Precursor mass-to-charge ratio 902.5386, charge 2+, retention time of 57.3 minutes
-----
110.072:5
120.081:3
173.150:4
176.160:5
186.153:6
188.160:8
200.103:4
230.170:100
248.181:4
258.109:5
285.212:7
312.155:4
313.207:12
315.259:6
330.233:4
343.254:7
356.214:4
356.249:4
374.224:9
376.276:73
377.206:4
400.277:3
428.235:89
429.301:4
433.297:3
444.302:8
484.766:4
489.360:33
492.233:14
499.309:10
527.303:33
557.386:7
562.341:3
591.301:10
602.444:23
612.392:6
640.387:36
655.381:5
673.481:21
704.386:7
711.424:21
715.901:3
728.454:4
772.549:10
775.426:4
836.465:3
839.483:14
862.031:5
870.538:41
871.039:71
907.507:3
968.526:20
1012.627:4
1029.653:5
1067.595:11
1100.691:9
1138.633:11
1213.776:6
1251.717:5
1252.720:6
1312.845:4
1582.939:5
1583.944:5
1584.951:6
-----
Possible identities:
1. [TMT6plex]-M[Oxidation]DVLAQEVALLK[TMT6plex] (confidence 0.99)
Modifications: a TMT 6/10/11-plex tag on the N-terminus, oxidation on M1 and a TMT 6/10/11-plex tag on K12 | Formula: C75[13C]8H144N16[15N]2O23S | Calculated monoisotopic mass: 1803.0582 Da | Explained intensity: 78% | Bond coverage: 10 of 11 | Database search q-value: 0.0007 | Protein match: Tetranectin (Clec3b, P43025) | Position in protein: 51-62 | Taxon: Mus musculus | Measured neutral mass: 1803.063 Da | Stretches of unproven order: Q6-E7
Peaks accounted for: tag ion (230.170), y1 (376.276), b1 (377.206), b2-CH4SO (428.235), y2 (489.360), b2 (492.233), b3-CH4SO (527.303), b3 (591.301), y3 (602.444), b4-CH4SO (640.387), y4 (673.481), b4 (704.386), b5-CH4SO (711.424), y5 (772.549), b5 (775.426), b6-CH4SO (839.483), precursor-CH4SO++ (870.538), precursor-CH4SO++ isotope (871.039), b7-CH4SO (968.526), y7-NH3 (1012.627), y7 (1029.653), b8-CH4SO (1067.595), y8 (1100.691), b9-CH4SO (1138.633), y9 (1213.776), b10-CH4SO (1251.717), b10-CH4SO isotope (1252.720), y10 (1312.845)

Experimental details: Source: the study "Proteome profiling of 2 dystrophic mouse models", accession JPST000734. The sample was sourced from Mus musculus. Recorded for this sample: strain: C57BL/6 background; material: tibialis anterior muscle; health: mixed: healthy and Duchenne muscular dystrophy models; time: 16 weeks of age; multiplexed genotypes: wild type, mdx, mdx52 (3 mice each); fraction: IEF fraction 35. The protein sample was treated with trypsin for digestion. Instrument: Q Exactive; fragmentation: HCD.